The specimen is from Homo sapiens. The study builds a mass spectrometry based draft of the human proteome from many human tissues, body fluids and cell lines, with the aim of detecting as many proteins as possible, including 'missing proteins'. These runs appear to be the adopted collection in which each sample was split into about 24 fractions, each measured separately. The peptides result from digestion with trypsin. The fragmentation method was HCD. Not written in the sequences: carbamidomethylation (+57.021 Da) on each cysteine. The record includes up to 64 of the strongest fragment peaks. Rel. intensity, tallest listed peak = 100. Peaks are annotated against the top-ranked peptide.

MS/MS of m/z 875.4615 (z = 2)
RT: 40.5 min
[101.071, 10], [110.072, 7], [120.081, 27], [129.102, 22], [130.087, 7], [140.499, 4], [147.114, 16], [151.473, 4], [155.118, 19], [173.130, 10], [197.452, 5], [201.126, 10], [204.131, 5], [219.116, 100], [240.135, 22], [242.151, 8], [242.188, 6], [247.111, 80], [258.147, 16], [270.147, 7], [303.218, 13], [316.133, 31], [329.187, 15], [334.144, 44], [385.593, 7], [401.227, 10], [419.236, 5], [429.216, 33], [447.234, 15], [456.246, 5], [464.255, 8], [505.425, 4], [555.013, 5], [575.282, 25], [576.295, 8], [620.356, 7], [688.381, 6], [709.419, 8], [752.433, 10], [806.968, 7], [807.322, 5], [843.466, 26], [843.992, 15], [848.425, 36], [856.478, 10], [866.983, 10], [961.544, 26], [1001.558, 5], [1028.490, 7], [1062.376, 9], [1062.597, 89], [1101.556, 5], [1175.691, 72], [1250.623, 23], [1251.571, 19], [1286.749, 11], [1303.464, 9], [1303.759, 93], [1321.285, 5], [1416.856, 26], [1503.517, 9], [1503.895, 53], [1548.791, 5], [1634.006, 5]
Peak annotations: 147.11 [y1] | 303.22 [y2] | 848.43 [y7] | 247.11 [b2] | 334.14 [b3] | 447.23 [b4] | 575.28 [b5] | 688.38 [b6] | 129.10 [y1-H2O] | 130.09 [y1-NH3] | 270.15 [b3-CH4SO] | 316.13 [b3-H2O] | 429.22 [b4-H2O] | 219.12 [a2] | 419.24 [a4] | 843.47 [parent-CH4SO++] | 101.07 [imm Q]
Hits:
#1 M[Oxidation]VSIQITLNNTTDRK 0.99
Modifications: oxidation on M1 | Molecular formula: C72H128N22O26S | Intensity explained: 39% | Observed mass: 1748.908 Da